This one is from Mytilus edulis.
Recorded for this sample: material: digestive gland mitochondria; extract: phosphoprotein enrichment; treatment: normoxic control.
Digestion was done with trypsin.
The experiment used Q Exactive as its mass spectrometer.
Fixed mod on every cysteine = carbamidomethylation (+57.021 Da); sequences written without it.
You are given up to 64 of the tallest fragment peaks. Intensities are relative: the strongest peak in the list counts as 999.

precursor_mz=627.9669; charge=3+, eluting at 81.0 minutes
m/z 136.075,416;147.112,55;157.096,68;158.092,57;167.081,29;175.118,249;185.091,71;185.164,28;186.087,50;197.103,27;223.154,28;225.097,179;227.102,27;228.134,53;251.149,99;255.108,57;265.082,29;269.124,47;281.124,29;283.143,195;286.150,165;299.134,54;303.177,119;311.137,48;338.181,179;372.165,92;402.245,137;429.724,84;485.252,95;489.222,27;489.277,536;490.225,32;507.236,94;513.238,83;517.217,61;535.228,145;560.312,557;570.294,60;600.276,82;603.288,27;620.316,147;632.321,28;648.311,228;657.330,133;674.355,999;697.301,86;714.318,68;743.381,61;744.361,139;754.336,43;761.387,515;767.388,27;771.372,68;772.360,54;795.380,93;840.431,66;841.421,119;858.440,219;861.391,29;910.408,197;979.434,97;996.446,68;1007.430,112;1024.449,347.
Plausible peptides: {"YFSHLFDNPSNASVQR": "secure, 99%"}
Theoretical neutral mass: 1880.8806 Da
Precursor mass error: -0.9 ppm
Matched intensity: 87%
Source protein: Uncharacterized protein (MEDL_18128, A0A8S3RA81)
Measured neutral mass: 1880.879 Da
Ions assigned: y1 at 175.118 | y2 at 303.177 | y3 at 402.245 | y4 at 489.277 | y5 at 560.312 | y6 at 674.355 | y7 at 761.387 | y8 at 858.440 | y8(2+) at 429.724 | b2 at 311.137 | b4 at 535.228 | b5 at 648.311 | b6 at 795.380 | b7 at 910.408 | b8 at 1024.449 | y1-NH3 at 158.092 | y2-NH3 at 286.150 | y6-NH3 at 657.330 | y7-H2O at 743.381 | y7-NH3 at 744.361 | y8-H2O at 840.431 | y8-NH3 at 841.421 | b4-H2O at 517.217 | b8-NH3 at 1007.430 | a2 at 283.143 | a4 at 507.236 | a5 at 620.316 | a6 at 767.388 | internal PS-CO at 157.096 | internal PS-H2O at 167.081 | internal PS at 185.091 | internal NA at 186.087 | internal SH-CO at 197.103 | internal HL-CO at 223.154 | internal SH at 225.097 | internal VQ at 228.134 | internal HL at 251.149 | internal NPS-H2O at 281.124 | internal NPS at 299.134 | internal SHL at 338.181 | internal FSH at 372.165 | internal FSHL at 485.252 | internal LFDN at 490.225 | Y immonium at 136.075